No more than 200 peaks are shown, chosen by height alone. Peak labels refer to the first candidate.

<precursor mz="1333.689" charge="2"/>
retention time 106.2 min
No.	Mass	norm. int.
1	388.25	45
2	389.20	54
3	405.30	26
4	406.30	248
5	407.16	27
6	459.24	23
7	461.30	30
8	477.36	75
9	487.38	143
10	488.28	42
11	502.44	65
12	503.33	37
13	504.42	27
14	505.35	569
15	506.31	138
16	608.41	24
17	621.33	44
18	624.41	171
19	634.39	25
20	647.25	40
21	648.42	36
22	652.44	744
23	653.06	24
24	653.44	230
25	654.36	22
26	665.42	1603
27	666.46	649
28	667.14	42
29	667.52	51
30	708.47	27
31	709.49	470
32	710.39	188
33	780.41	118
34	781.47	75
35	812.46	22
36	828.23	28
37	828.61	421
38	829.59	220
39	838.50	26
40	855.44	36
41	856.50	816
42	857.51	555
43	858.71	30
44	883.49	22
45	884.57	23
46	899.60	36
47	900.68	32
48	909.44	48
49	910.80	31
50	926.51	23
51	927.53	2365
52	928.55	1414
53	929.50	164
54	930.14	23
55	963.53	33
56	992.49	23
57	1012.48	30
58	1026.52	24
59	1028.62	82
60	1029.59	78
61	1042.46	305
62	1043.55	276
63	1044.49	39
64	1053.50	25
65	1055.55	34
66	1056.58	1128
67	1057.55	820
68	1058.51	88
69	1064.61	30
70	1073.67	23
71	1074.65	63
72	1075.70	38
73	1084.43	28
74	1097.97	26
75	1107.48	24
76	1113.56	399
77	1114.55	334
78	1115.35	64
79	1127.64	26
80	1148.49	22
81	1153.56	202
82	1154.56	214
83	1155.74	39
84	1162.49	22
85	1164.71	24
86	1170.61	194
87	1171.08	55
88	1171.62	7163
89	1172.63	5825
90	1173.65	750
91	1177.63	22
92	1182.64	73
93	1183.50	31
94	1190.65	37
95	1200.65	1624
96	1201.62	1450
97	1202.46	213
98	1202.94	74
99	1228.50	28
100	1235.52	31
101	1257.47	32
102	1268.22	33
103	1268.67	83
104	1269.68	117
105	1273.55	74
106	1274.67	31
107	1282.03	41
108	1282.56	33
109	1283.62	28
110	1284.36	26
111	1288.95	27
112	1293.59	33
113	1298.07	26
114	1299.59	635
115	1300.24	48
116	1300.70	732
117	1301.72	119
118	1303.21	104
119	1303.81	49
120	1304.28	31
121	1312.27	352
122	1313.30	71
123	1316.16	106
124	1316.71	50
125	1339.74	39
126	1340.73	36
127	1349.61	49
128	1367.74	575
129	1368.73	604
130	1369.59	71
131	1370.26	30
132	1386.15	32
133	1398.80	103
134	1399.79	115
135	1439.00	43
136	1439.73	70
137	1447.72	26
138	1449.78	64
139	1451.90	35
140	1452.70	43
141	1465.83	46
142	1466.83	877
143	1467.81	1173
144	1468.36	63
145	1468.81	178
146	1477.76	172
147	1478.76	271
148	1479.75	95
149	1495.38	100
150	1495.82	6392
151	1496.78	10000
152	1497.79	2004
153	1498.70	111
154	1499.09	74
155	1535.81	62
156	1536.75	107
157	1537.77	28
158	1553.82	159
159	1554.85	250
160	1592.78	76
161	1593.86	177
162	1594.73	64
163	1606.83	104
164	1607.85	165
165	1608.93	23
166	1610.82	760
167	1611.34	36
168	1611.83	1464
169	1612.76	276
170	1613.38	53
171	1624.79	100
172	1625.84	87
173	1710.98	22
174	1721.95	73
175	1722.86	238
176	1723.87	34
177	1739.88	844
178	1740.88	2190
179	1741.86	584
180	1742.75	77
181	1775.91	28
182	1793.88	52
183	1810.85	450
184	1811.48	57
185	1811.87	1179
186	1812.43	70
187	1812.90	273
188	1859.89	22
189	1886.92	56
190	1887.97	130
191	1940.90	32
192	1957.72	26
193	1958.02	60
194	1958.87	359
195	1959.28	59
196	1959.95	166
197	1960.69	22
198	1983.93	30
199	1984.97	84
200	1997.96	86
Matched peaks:
mz,ion
665.42,y5
1042.46,y8 +DFD
1113.56,y9 +A
1200.65,y10 +S
1299.59,y11 +V
1495.82,y13 +PV
1610.82,y14 +D
1810.85,y16 +AE
406.30,b1 +(+304.21)-T
505.35,b2 +V
652.44,b3 +F
709.49,b4 +G
856.50,b5 +F
1056.58,b7 +AE
1171.62,b8 +D
1367.74,b10 +PV
1466.83,b11 +V
1478.76,y13-NH3
1153.56,b8-H2O
1154.56,b8-NH3
828.61,a5
927.53,y7 or b6
1739.88,y15 or b14
407.16,b1 isotope
506.31,b2 isotope
666.46,y5 isotope
710.39,b4 isotope
857.51,b5 isotope
1057.55,b7 isotope
1114.55,y9 isotope
1155.74,b8-NH3 isotope
1172.63,b8 isotope
1201.62,y10 isotope
1368.73,b10 isotope
1479.75,y13-NH3 isotope
Suggested sequence: (+304.21)-TVFGFAEDPVVSADFDYLTLR
Reliability: confident
PTMs: a TMTpro tag on the N-terminus | Formula: C118[13C]7H185N25[15N]2O37 | Matched intensity: 55% | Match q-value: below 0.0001 | From protein: SgaA-like protein (KY5_5982c, A0A291QGR2) | Protein positions: 184-204 | Species: Streptomyces formicae | Measured neutral mass: 2665.363 Da

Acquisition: Organism: Streptomyces formicae. The sample: material: whole-cell biomass; medium: SFM agar; time: 5 days growth. Protein cleavage by trypsin. The fragmentation method was CID, and the measurements were made on Orbitrap Eclipse. Fragments were measured at unit resolution, so match them within 0.5 m/z.